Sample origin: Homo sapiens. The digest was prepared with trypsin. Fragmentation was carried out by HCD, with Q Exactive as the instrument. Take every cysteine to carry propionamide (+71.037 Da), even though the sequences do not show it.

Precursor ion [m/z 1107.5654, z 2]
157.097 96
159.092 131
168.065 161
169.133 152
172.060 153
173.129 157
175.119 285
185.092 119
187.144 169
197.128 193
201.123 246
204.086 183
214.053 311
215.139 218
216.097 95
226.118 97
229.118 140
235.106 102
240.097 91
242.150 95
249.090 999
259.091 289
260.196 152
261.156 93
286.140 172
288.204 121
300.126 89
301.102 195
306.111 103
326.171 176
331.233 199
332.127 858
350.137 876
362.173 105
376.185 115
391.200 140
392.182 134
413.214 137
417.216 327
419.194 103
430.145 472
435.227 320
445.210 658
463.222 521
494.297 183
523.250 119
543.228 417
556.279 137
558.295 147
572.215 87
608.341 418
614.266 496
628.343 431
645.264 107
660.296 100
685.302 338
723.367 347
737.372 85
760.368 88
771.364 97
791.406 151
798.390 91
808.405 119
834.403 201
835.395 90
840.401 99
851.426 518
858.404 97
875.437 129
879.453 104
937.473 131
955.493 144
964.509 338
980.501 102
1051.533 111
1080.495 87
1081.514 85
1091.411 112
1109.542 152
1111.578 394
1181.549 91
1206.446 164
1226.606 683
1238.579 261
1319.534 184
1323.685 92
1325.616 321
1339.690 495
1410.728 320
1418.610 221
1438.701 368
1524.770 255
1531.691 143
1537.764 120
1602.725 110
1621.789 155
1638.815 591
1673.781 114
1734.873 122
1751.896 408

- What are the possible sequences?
  TM(ox)TIINNAIDFIQDNYALK (confidence 0.90)

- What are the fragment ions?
  b2-CH4SO at 185.092; int. TI-CO at 187.144; int. TI-H2O at 197.128; int. ID-CO at 201.123; int. TI at 215.139; int. ID at 229.118; int. YA at 235.106; int. IQ at 242.150; b2 at 249.090; y2 at 260.196; b3-CH4SO at 286.140; y3 at 331.233; b3-H2O at 332.127; b3 at 350.137; int. M(ox)TI at 362.173; int. IDF at 376.185; int. INNA at 413.214; a4 at 435.227; b4-H2O at 445.210; b4 at 463.222; y4 at 494.297; b5-H2O at 558.295; y5 at 608.341; y6 at 723.367; y7-NH3 at 834.403; y7 at 851.426; b8-NH3 at 858.404; b8 at 875.437; y8 at 964.509; y9 at 1111.578; y10 at 1226.606; y11 at 1339.690; y12 at 1410.728; y13 at 1524.770; y14-NH3 at 1621.789; y14 at 1638.815; y15-NH3 at 1734.873; y15 at 1751.896

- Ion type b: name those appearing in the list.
  b2, b3, b4 and b8.

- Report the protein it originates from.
  Multimerin-1 (MMRN1, Q13201), residues 731 to 749.

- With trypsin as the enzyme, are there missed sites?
  None.